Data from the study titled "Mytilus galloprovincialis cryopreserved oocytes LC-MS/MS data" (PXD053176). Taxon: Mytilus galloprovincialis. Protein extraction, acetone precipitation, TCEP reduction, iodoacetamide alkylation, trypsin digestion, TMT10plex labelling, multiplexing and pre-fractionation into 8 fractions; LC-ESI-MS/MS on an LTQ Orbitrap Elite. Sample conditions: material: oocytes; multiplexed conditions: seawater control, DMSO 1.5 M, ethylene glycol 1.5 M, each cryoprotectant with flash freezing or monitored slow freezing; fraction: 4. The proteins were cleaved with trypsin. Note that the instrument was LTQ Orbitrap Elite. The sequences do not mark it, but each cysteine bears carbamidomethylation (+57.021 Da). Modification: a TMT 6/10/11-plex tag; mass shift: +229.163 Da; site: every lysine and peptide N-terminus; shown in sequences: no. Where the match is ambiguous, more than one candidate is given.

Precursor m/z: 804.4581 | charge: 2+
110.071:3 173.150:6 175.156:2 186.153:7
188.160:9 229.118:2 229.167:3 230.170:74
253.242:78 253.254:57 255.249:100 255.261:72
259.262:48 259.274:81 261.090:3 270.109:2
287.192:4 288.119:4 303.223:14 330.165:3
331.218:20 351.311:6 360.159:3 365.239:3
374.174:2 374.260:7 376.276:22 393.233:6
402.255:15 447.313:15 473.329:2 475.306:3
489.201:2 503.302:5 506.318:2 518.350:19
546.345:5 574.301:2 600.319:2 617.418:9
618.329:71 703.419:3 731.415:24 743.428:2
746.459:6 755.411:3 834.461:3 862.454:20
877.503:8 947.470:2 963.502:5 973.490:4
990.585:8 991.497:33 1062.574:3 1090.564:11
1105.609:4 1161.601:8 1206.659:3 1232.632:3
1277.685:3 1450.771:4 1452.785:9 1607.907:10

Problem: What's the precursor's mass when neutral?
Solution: Neutral mass: 1606.902 Da; formula: (m/z − 1.00728) × 2.

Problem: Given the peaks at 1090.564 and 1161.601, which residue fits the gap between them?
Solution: That is a gap of 71.037, so it matches alanine (A) (residue mass 71.037).

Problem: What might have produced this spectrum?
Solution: TATDLMEVAAK
Estimated confidence: confident, 99%
Lower-ranked matches: none

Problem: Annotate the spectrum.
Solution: whole tag at 230.170 | b4 at 618.329 | b7 at 991.497 | b5 at 731.415 | y1 at 376.276 | b1 at 331.218 | b6 at 862.454 | y3 at 518.350 | b2 at 402.255 | y2 at 447.313 | a1 at 303.223 | b8 at 1090.564 | p at 1607.907 | y4 at 617.418 | y7 at 990.585 | b9 at 1161.601 | y6 at 877.503 | a2 at 374.260 | y5 at 746.459 | b3 at 503.302 | a7 at 963.502 | y8 at 1105.609 | int. ATD at 288.119 | b7-H2O at 973.490 | a5 at 703.419 | a8 at 1062.574 | b10 at 1232.632 | y9 at 1206.659 | a6 at 834.461 | int. DLM at 360.159 | a3 at 475.306 | int. TDL at 330.165 | b4-H2O at 600.319 | int. ATD-H2O at 270.109 | int. DLME at 489.201 | int. LME at 374.174

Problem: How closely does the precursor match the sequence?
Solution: The calculated value is m/z 804.4576, and the resulting error is +0.7 ppm.

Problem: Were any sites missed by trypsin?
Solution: Zero missed sites.

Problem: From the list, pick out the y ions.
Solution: y1, y2, y3, y4, y5, y6, y7, y8 and y9.